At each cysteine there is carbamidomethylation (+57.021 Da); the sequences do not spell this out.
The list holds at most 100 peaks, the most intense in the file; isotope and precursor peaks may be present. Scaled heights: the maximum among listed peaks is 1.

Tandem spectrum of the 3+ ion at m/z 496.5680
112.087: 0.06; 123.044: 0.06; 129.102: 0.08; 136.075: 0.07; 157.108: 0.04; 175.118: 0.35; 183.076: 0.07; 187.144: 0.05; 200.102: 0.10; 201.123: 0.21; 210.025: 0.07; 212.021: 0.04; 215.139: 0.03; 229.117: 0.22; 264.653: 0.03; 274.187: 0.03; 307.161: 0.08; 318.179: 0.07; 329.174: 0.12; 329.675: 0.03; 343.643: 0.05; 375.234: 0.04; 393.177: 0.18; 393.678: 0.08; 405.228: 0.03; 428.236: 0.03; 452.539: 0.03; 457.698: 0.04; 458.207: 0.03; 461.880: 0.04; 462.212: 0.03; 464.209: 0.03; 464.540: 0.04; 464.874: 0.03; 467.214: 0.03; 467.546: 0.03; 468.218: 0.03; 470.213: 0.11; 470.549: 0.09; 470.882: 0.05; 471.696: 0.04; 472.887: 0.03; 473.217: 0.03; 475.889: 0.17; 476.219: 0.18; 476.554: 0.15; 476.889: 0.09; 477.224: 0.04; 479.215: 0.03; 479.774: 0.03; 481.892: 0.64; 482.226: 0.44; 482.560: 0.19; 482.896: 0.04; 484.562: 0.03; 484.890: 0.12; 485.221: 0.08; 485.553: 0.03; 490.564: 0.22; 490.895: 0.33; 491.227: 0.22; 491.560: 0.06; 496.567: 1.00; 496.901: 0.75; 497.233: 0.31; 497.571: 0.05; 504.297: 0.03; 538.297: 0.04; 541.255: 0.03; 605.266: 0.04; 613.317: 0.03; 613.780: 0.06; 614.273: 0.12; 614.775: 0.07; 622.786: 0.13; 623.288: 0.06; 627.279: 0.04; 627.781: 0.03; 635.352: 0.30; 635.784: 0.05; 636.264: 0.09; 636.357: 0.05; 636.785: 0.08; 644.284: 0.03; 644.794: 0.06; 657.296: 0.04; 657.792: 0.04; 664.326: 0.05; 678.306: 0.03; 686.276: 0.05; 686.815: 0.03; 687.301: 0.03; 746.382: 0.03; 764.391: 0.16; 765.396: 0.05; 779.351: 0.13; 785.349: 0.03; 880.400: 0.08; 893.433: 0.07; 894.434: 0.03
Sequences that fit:
#1 AQYEALVETNRR with a calcium ion in place of two protons (+37.947 Da); the site is not settled - 40%
#2 something unlisted - 60%
Explained peaks: y1 (175.12) | y8++ (479.77) | y10++ (644.79) | y11+++ (472.89) | b2 (200.10) | b11++ (657.30) | y1-H2O (157.11) | y3-NH3 (428.24) | y4-H2O++ (264.65) | y5-H2O++ (329.17) | b2-NH3 (183.08) | precursor-H2O+++ (490.56) | precursor-NH3+++ (490.90) | precursor+++ (496.57) | immonium R-NH3 (112.09) | immonium Y (136.08) | y5-H2O++ iso1 (329.68) | precursor-NH3+++ iso1 (491.23) | precursor-NH3+++ iso2 (491.56) | precursor+++ iso1 (496.90) | precursor+++ iso2 (497.23) | precursor+++ iso3 (497.57) | b11++ iso1 (657.79)

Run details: The study covers Homo sapiens and Mus musculus. Digestion: trypsin. The spectra were recorded on Q Exactive.